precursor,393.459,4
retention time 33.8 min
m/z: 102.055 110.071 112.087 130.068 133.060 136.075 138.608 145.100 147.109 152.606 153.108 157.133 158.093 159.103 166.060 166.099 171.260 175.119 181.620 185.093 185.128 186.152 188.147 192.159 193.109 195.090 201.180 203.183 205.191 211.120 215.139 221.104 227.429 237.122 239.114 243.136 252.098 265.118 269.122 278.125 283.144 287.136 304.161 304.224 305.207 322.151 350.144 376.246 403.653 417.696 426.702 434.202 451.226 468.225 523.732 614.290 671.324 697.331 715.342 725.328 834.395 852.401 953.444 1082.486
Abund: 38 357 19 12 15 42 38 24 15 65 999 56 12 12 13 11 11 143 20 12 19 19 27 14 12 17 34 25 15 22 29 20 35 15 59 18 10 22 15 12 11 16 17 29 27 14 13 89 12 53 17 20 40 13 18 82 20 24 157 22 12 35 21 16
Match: (+304.21)-ALETHTYFER
Assignment confidence: confident
Modifications: an iTRAQ 8-plex tag on the N-terminus | Formula: C64[13C]7H107N18[15N]O21 | Calculated mass: 1569.8094 Da | Backbone bonds with an ion: 9 of 9 | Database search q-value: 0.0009 | Order not shown by the fragments: none
Fragment matches:
imm E	102.06
imm H	110.07
imm R-NH3	112.09
imm Y	136.08
y1-NH3	158.09
y1	175.12
y2-NH3	287.14
y2	304.16
b1	376.25
y6-H2O++	417.70
y6++	426.70
y3-NH3	434.20
y3	451.23
y7-H2O++	468.23
y4	614.29
y5-H2O	697.33
y5	715.34
y6-H2O	834.40
y6	852.40
y7	953.44
y8	1082.49

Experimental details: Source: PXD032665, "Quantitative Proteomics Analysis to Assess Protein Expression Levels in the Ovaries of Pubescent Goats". Sample species: Capra hircus. For digestion, trypsin was used. For these measurements the instrument was Q Exactive HF.